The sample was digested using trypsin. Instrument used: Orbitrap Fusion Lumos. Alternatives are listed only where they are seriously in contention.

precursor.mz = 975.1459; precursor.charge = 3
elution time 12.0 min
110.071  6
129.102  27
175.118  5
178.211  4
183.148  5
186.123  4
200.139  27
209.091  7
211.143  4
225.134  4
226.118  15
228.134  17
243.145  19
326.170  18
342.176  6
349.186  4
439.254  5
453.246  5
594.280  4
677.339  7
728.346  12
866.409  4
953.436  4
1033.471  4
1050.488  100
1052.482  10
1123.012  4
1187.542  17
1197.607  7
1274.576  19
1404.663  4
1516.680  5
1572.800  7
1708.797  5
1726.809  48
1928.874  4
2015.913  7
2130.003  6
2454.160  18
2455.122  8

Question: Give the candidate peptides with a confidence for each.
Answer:
#1 NINKPLDISSDPLNQSHPSGMLC[Carbamidomethyl]VMR (0.99)

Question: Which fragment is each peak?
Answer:
110.071: imm. H
175.118: y1
183.148: int. PL-CO
200.139: a2
211.143: int. PL
228.134: b2
243.145: int. NK
326.170: int. PLD
342.176: b3
439.254: int. PLDI
453.246: b4-NH3
594.280: y10^2
677.339: int. PLNQSH
866.409: y7
953.436: y8
1033.471: y9-NH3
1050.488: y9
1187.542: y10
1197.607: b11
1274.576: y11
1516.680: y13
1708.797: y15-H2O
1726.809: y15
1928.874: y17
2015.913: y18
2454.160: y22

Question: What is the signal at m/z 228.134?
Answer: That's b2 at m/z 228.134, in other words the first 2 residues (NI), charge 1+.

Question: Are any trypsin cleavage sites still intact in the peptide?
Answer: No missed cleavages.

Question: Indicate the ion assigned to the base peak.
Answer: Assignment for m/z 1050.488: y9, i.e. the last 9 residues (PSGMLCVMR), charge 1+.

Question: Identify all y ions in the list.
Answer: y1, y7, y8, y9, y10, y11, y13, y15, y17, y18 and y22.